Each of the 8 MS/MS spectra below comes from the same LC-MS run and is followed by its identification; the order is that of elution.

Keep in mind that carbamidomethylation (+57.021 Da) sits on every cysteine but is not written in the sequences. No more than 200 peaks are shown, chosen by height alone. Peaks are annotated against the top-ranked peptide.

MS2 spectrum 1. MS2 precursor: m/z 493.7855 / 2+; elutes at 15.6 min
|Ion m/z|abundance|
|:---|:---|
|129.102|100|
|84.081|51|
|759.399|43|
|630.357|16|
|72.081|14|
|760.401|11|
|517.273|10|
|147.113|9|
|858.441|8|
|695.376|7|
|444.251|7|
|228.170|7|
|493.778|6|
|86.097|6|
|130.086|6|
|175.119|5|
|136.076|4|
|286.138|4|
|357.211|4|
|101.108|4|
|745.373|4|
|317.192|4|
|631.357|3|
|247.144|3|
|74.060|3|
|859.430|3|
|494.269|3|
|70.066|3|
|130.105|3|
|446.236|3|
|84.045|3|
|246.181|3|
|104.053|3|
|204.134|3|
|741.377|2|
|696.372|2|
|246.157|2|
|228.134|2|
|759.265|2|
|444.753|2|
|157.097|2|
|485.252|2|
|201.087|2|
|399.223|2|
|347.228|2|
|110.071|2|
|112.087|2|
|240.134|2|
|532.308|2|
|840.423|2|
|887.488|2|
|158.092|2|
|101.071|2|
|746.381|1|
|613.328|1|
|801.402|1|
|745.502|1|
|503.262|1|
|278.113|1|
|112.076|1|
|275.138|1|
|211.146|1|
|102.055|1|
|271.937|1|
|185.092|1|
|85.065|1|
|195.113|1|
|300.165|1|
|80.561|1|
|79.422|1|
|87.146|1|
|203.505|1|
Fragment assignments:
- 175.119: y1
- 246.157: y2
- 317.192: y3
- 446.236: y4
- 517.273: y5
- 630.357: y6
- 759.399: y7
- 887.488: y8
- 444.251: y8 2+
- 228.170: b2
- 357.211: b3
- 158.092: y1-NH3
- 300.165: y3-NH3
- 613.328: y6-NH3
- 211.146: b2-NH3
- 72.081: Imm-V
- 84.045: Imm-E-H2O
- 84.081: Imm-K-NH3
- 86.097: Imm-L/I
- 101.108: Imm-K
- 102.055: Imm-E
- 112.087: Imm-R-NH3
- 444.753: y8 2+ M+1
- 631.357: y6 M+1
- 760.401: y7 M+1
ID: VKELAEAAR [0.99]

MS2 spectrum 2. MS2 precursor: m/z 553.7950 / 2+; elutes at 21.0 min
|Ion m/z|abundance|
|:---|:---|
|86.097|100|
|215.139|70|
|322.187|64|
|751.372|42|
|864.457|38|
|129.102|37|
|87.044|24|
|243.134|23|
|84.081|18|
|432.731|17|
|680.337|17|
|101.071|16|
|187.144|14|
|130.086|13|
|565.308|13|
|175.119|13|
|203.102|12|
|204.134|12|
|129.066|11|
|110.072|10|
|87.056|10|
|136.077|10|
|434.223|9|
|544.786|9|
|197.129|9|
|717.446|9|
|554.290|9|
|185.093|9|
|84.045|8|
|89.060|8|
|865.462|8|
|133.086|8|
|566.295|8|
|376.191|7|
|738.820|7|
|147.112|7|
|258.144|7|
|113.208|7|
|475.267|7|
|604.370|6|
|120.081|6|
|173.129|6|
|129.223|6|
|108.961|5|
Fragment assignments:
- 175.119: y1
- 322.187: y2
- 565.308: y4
- 680.337: y5
- 751.372: y6
- 376.191: y6 2+
- 864.457: y7
- 432.731: y7 2+
- 243.134: b2
- 215.139: a2
- 544.786: precursor-H2O 2+
- 84.045: Imm-E-H2O
- 84.081: Imm-K-NH3
- 86.097: Imm-L/I
- 120.081: Imm-F
- 865.462: y7 M+1
ID: EILADKDFR [0.99]

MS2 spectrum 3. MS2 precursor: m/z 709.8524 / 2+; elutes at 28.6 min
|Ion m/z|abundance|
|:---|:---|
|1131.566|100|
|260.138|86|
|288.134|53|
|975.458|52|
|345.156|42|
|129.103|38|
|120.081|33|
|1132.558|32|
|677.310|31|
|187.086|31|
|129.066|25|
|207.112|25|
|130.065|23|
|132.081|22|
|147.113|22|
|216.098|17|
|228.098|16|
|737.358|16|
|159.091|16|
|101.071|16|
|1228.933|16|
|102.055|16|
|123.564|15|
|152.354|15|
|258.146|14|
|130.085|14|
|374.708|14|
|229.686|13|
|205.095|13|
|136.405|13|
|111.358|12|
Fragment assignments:
- 147.113: y1
- 677.310: y6
- 1131.566: y11
- 288.134: b2
- 345.156: b3
- 129.103: y1-H2O
- 130.085: y1-NH3
- 258.146: y2-NH3
- 260.138: a2
- 101.071: Imm-Q
- 102.055: Imm-E
- 159.091: Imm-W
ID: TWGVGQISDEAQK [0.90]

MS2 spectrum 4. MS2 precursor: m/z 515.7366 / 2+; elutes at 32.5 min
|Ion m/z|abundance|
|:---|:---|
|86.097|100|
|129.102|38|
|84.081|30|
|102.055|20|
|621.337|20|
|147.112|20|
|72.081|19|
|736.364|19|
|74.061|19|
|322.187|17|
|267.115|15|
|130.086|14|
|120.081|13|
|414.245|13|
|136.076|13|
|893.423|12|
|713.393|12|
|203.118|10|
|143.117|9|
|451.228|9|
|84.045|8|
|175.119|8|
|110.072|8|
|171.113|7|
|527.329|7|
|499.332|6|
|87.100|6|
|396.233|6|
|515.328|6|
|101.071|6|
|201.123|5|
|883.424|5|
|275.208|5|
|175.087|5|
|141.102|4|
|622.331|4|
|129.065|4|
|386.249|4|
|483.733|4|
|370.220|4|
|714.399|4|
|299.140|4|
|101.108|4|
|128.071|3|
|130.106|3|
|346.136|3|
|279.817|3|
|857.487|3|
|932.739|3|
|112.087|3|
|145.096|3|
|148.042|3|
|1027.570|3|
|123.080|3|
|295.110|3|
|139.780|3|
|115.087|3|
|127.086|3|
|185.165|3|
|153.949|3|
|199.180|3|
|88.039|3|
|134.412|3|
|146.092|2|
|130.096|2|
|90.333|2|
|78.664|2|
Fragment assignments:
- 175.119: y1
- 322.187: y2
- 451.228: y3
- 621.337: y5
- 736.364: y6
- 883.424: y7
- 295.110: b2
- 346.136: b3-CH4SO
- 267.115: a2
- 483.733: precursor-CH4SO 2+
- 84.045: Imm-E-H2O
- 86.097: Imm-L/I
- 88.039: Imm-D
- 102.055: Imm-E
- 112.087: Imm-R-NH3
- 120.081: Imm-F
- 87.100: Imm-L/I M+1
ID: M[Oxidation]FDGIEFR [0.99]

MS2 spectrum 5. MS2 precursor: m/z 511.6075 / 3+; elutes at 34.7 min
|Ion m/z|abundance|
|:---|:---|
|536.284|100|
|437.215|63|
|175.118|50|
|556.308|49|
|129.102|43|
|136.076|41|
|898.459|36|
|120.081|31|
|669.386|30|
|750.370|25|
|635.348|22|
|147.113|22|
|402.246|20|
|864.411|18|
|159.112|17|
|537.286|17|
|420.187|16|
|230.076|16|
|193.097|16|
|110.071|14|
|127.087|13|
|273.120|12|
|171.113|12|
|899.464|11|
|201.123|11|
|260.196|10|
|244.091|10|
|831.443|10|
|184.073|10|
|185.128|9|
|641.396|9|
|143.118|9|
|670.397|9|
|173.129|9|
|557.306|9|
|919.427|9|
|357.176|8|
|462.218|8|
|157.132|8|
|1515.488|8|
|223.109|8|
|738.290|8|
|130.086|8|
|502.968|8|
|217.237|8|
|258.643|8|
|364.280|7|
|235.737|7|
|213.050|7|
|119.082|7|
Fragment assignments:
- 175.118: y1
- 437.215: y3
- 536.284: y4
- 635.348: y5
- 750.370: y6
- 864.411: y7
- 556.308: b6
- 669.386: b7
- 898.459: b9
- 273.120: y2-NH3
- 420.187: y3-NH3
- 641.396: a7
- 143.118: internal-GI-CO
- 157.132: internal-AL-CO
- 171.113: internal-GI
- 185.128: internal-AL
- 230.076: internal-ND
- 244.091: internal-DAG
- 357.176: internal-LDAG
- 120.081: Imm-F
- 537.286: y4 M+1
- 557.306: b6 M+1
- 899.464: b9 M+1
ID: KALDAGINDVVFDR [0.99]

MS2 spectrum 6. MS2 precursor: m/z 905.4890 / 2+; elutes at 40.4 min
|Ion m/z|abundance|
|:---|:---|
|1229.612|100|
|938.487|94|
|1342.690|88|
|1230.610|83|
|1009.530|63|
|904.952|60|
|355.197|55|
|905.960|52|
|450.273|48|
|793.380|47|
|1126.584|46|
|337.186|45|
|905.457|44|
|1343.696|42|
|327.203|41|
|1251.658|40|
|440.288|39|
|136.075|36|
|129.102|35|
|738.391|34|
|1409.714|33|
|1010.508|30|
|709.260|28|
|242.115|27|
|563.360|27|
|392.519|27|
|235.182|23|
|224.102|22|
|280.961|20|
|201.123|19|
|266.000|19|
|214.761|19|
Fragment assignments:
- 938.487: y8
- 1009.530: y9
- 1229.612: y11
- 1342.690: y12
- 242.115: b3
- 355.197: b4
- 129.102: y1-H2O
- 224.102: b3-H2O
- 337.186: b4-H2O
- 450.273: b5-H2O
- 563.360: b6-H2O
- 327.203: a4
- 201.123: internal-SL
- 136.075: Imm-Y
- 1230.610: y11 M+1
- 1343.696: y12 M+1
ID: GPSLIIGYAPCINHGIK [0.90]

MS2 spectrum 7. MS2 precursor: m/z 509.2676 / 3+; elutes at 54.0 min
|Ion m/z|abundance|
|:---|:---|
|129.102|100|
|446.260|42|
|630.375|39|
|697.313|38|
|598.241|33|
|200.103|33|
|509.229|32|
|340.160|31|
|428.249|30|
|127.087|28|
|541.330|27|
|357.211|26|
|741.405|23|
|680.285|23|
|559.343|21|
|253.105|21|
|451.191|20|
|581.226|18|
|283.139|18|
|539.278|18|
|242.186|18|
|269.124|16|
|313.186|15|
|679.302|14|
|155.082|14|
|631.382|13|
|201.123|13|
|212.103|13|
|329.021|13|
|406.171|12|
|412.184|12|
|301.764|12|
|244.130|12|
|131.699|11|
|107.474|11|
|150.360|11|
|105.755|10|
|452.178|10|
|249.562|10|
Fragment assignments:
- 446.260: y4
- 559.343: y5
- 630.375: y6
- 155.082: b2
- 269.124: b3
- 340.160: b4
- 598.241: b6
- 697.313: b7
- 428.249: y4-H2O
- 541.330: y5-H2O
- 741.405: y7-NH3
- 451.191: b5-H2O
- 452.178: b5-NH3
- 581.226: b6-NH3
- 679.302: b7-H2O
- 680.285: b7-NH3
- 127.087: a2
- 200.103: internal-AQ
- 212.103: internal-PN
- 242.186: internal-LK
- 244.130: internal-KD
- 283.139: internal-PNA
- 313.186: internal-QAL
- 357.211: internal-LKD
- 412.184: internal-PNAE
- 631.382: y6 M+1
ID: GPNAEEVAQALKDLA [0.99]

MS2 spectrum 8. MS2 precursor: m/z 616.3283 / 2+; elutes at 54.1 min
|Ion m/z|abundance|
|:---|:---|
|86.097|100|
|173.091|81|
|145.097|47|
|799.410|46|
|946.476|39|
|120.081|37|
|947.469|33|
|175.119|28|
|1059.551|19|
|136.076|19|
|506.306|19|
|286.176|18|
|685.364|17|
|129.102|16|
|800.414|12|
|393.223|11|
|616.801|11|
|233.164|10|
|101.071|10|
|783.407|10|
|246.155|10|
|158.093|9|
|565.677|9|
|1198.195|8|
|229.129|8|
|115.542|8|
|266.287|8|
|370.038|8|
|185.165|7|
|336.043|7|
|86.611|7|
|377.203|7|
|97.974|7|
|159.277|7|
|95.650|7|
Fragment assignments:
- 175.119: y1
- 946.476: y7
- 1059.551: y8
- 173.091: b2
- 286.176: b3
- 685.364: b6
- 158.093: y1-NH3
- 145.097: a2
- 86.097: Imm-L/I
ID: TALVWNDEKR [0.90]

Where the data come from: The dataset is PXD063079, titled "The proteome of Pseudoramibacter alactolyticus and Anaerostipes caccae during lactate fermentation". Organisms in this study: Anaerostipes caccae and Pseudoramibacter alactolyticus. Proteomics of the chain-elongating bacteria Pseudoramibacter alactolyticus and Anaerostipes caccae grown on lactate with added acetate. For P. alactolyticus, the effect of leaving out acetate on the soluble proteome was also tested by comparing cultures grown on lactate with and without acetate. The sample: material: cells; time: mid-exponential phase. Proteolytic enzyme: trypsin. Fragmentation: HCD; instrument: Q Exactive.